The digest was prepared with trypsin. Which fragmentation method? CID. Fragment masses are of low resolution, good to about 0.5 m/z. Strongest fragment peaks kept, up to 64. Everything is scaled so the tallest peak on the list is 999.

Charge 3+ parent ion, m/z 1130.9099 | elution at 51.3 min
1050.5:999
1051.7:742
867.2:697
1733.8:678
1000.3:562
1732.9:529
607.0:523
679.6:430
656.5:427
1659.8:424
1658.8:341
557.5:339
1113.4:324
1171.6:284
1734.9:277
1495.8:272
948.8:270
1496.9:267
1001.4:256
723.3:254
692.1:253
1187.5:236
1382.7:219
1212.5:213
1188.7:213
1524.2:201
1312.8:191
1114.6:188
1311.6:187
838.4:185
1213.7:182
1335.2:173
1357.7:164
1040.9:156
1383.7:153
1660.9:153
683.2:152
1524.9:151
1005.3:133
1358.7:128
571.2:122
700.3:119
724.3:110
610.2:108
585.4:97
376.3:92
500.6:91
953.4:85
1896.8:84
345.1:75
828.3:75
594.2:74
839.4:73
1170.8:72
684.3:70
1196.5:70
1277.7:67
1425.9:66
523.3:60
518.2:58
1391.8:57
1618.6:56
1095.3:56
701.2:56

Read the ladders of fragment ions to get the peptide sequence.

Since the precursor at m/z 1130.9099 has charge 3+, its neutral mass is 3389.708 Da.

Reading from the C-terminal end, the y series starts at water plus a proton (19.018):
y1 376.3: +357.3 = K(+229.16)
y2 523.3: +147.0 = F
y3 610.2: +86.9 = S
y4 723.3: +113.1 = L/I
y5 838.4: +115.1 = D
y6 953.4: +115.0 = D
y7 1050.5: +97.1 = P
y8 1187.5: +137.0 = H
y10 1357.7: +170.2 = tentatively A + V, or G + L/I, order unknown
y? 1732.9: +375.2 = an unread stretch
Remaining mass between the last y ion and MH+: 1657.8 = an unread stretch

With a proton (1.007) as the starting point, the b ladder from the N-terminus reads:
b1 345.1: +344.1 = D with the terminal +229.16
b3 571.2: +226.1 = tentatively E + P, or L/I + L/I, order unknown
b4 700.3: +129.1 = E
b5 828.3: +128.0 = Q
b7 1000.3: +172.0 = tentatively A + T, or D + G, order unknown
b8 1113.4: +113.1 = L/I
b9 1212.5: +99.1 = V
b10 1311.6: +99.1 = V
b11 1382.7: +71.1 = A
b12 1495.8: +113.1 = L/I
b13 1658.8: +163.0 = Y

These singly charged ions give only part of the sequence: (tmt)-D[gap 226.1]EQ[gap 172.0]LVVALY[gap 375.2][gap 170.2]HPDDLSFK(tmt). L = Leu or Ile.

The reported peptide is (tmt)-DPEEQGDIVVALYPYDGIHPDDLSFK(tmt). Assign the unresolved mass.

226.1 Da is PE, whose residues add up to 226.095.
172.0 Da is GD, whose residues add up to 172.048.
375.2 Da is PYD, whose residues add up to 375.143.
170.2 Da is GI, whose residues add up to 170.106.
Total: 3389.707 Da calculated, 3389.708 Da from the precursor.

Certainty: 99%
Labelled peaks:
* 376.3 = y1
* 523.3 = y2
* 610.2 = y3
* 723.3 = y4
* 838.4 = y5
* 953.4 = y6
* 1050.5 = y7
* 1187.5 = y8
* 594.2 = y8^2
* 1357.7 = y10
* 679.6 = y10^2
* 1732.9 = y13
* 867.2 = y13^2
* 948.8 = y14^2
* 1005.3 = y15^2
* 1040.9 = y16^2
* 1196.5 = y19^2
* 1524.2 = y25^2
* 345.1 = b1
* 571.2 = b3
* 700.3 = b4
* 828.3 = b5
* 1000.3 = b7
* 500.6 = b7^2
* 1113.4 = b8
* 557.5 = b8^2
* 1212.5 = b9
* 607.0 = b9^2
* 1311.6 = b10
* 656.5 = b10^2
* 1382.7 = b11
* 692.1 = b11^2
* 1495.8 = b12
* 1658.8 = b13
* 1618.6 = y12-17
* 1095.3 = b8-18
* 1425.9 = b24-18^2
* 701.2 = b4 13C
* 724.3 = y4 13C
* 839.4 = y5 13C
* 1001.4 = b7 13C
* 1213.7 = b9 13C
* 1358.7 = y10 13C
* 1383.7 = b11 13C
* 1496.9 = b12 13C
* 1659.8 = b13 13C
* 1733.8 = y13 13C